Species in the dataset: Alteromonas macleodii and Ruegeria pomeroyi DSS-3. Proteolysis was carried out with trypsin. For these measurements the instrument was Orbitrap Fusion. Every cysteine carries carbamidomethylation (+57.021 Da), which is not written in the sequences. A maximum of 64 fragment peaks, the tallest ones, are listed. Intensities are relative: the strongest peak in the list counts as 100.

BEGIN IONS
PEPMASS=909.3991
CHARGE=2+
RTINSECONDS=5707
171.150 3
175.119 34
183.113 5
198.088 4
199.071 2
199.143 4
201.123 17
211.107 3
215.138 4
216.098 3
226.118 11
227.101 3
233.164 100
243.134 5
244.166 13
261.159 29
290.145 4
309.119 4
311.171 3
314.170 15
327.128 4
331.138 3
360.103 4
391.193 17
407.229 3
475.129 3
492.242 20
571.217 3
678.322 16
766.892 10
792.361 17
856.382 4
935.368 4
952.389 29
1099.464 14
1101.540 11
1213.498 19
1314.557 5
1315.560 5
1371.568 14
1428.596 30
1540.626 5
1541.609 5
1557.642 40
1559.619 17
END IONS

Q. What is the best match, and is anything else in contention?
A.
1. FIEGGTNFCNWTTDR 0.99

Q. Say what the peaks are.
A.
a2	233.164
y13	1557.642
y1	175.119
y12	1428.596
y7	952.389
b2	261.159
y4	492.242
y9	1213.498
y6	792.361
y3	391.193
y5	678.322
y11	1371.568
y8	1099.464
internal IE	243.134
y10 isotope	1315.560
y13-NH3	1540.626
y10	1314.557
y2	290.145
y7-NH3	935.368
internal TN-H2O	198.088
internal IE-CO	215.138
internal TN	216.098

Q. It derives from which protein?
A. Lipoprotein (HW564_20200, A0A850LNT1, Ruegeria pomeroyi), residues 110 to 124.